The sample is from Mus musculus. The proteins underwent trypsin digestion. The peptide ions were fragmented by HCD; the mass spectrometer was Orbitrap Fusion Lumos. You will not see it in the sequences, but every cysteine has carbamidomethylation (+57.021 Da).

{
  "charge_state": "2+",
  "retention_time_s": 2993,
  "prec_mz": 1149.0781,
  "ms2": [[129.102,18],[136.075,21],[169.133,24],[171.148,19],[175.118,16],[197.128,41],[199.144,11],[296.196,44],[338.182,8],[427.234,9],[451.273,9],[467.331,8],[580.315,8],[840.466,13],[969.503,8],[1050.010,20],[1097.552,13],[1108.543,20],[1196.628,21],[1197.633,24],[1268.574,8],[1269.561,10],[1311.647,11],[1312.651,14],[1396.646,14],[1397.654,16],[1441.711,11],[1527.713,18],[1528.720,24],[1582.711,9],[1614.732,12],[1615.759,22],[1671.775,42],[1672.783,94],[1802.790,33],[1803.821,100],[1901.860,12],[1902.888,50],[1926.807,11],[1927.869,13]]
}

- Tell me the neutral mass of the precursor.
  2296.142 Da. Working: subtract the proton mass 1.00728 from the m/z, then multiply by 2.

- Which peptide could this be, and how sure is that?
  - KAPVVMGSSEDVQEFLEIYR (99%)

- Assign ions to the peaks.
  136.075 → imm(Y)
175.118 → y1
296.196 → internal PVV
338.182 → y2
427.234 → internal PVVM
451.273 → y3
580.315 → y4
840.466 → y6
969.503 → y7
1097.552 → y8
1196.628 → y9
1197.633 → y9 iso1
1311.647 → y10
1312.651 → y10 iso1
1527.713 → y12
1528.720 → y12 iso1
1671.775 → y14
1901.860 → y16

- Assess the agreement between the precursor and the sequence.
  The theoretical value, m/z 1149.0777, yields a relative error of +0.3 ppm.

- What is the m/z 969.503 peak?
  At m/z 969.503 the ion is y7, which denotes the last 7 residues (EFLEIYR), charge 1+.

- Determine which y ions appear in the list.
  y1, y2, y3, y4, y6, y7, y8, y9, y10, y12, y14 and y16.